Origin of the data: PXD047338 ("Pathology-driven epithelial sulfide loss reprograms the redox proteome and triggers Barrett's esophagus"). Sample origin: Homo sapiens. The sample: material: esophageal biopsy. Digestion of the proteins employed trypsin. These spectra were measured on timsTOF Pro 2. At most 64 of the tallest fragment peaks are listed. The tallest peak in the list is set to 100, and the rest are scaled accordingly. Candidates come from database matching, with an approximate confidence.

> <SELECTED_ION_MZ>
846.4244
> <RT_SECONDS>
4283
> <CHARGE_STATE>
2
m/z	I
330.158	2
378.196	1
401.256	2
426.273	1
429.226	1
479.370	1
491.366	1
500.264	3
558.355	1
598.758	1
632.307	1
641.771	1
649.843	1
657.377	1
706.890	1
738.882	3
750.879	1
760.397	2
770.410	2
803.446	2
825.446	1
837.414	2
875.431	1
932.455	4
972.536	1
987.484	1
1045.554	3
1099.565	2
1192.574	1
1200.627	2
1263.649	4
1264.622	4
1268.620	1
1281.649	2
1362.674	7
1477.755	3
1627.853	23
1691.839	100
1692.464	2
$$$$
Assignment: SELVAM(ox)LEEEELRK 90%
Modifications: oxidation on M6 | Monoisotopic mass: 1690.8448 Da | Precursor error: -6.2 ppm | Share of listed intensity explained: 64% | Backbone bonds with an ion: 5 of 13 | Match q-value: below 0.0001 | Protein match: ADP-ribosylation factor-like protein 1 (ARL1, P40616) | Position in protein: 105-118 | Taxon: Homo sapiens
Peak annotations: 330.16 -> b3; 429.23 -> b4; 500.26 -> b5; 632.31 -> y10(2+); 837.41 -> prec-18(2+); 932.46 -> y7; 1045.55 -> y8; 1192.57 -> y9; 1362.67 -> y11; 1691.84 -> prec